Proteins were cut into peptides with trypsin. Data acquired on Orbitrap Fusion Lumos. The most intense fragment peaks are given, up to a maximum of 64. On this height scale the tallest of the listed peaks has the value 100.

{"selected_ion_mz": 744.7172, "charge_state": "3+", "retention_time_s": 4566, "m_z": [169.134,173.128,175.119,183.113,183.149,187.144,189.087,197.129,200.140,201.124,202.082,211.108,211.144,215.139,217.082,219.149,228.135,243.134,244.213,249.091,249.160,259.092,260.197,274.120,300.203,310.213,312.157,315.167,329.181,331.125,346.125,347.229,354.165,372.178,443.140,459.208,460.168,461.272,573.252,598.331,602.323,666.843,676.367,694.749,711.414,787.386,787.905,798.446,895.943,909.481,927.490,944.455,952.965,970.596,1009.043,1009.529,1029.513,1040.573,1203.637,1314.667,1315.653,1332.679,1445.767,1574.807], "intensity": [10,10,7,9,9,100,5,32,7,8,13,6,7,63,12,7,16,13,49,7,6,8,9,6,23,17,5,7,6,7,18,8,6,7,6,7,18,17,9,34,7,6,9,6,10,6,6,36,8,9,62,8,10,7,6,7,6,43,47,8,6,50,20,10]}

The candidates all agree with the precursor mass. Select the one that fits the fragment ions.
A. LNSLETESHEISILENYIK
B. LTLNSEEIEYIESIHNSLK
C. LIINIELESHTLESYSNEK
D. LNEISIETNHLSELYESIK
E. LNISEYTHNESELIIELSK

It is B, LTLNSEEIEYIESIHNSLK.

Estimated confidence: 0.99
Fragment annotation:
187.144: a2
215.139: b2
927.490: y8
1332.679: y11
1203.637: y10
1040.573: y9
798.446: y7
598.331: y5
197.129: b2-H2O
1445.767: y12
460.168: NSEE internal
346.125: SEE internal
310.213: b3-H2O
461.272: y4
228.135: LN internal
202.082: NS internal
243.134: EI internal
217.082: SE internal
1574.807: y13
952.965: y16++
173.128: SI-CO internal
711.414: y6
260.197: y2
183.113: SI-H2O internal
909.481: y8-H2O
944.455: y16-NH3++
347.229: y3
895.943: y15++
259.092: EE internal
1314.667: y11-H2O
201.124: SI internal
315.167: LNS internal
331.125: NSE internal
200.140: LN-CO internal
372.178: EEI internal
459.208: SEEI internal
602.323: y10++
1315.653: y11-NH3
787.905: y13++
787.386: b7
666.843: y11++
354.165: EEI-H2O internal
1029.513: b9
329.181: TLN internal
189.087: SE-CO internal